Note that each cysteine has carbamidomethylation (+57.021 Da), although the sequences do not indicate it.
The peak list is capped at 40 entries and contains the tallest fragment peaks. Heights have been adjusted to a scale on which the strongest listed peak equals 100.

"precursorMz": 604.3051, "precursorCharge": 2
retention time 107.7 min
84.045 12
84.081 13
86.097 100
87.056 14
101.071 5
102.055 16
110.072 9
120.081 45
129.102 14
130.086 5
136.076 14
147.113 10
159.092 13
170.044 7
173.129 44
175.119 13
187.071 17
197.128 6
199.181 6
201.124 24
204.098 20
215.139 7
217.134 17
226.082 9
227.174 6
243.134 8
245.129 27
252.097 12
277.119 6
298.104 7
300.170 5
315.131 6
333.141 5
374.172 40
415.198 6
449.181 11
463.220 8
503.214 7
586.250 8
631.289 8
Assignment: SLFDWLLENA
Confidence in the match: fairly confident
Modifications: none; Cleavages seen: 4 of 9; From protein: A-kinase anchor protein 11 (AKAP11, Q9UKA4); Neutral mass: 1206.596 Da; Order taken from the database: S1-L2, F3-D4, W5-L7, N9-A10
Assigned peaks: 86.10: immonium L/I; 120.08: immonium F; 173.13: a2; 201.12: b2; 204.10: y2; 187.07: y2-NH3; 102.06: immonium E; 87.06: immonium N; 159.09: immonium W; 84.05: immonium E-H2O; 449.18: int. FDW; 631.29: b5-H2O; 243.13: int. LE; 463.22: b4; 215.14: int. LE-CO; 315.13: y3-H2O; 227.17: int. LL; 415.20: int. DWL; 199.18: int. LL-CO; 300.17: int. WL; 333.14: y3

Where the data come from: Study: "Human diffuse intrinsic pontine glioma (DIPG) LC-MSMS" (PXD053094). Sample: Homo sapiens. Conditions of this sample: material: anti-Flag immunoprecipitate from whole-cell lysate; extract: Flag affinity pull-down, SDS-PAGE gel bands. Digestion: trypsin. Precursors were fragmented using HCD; instrument: Q Exactive HF.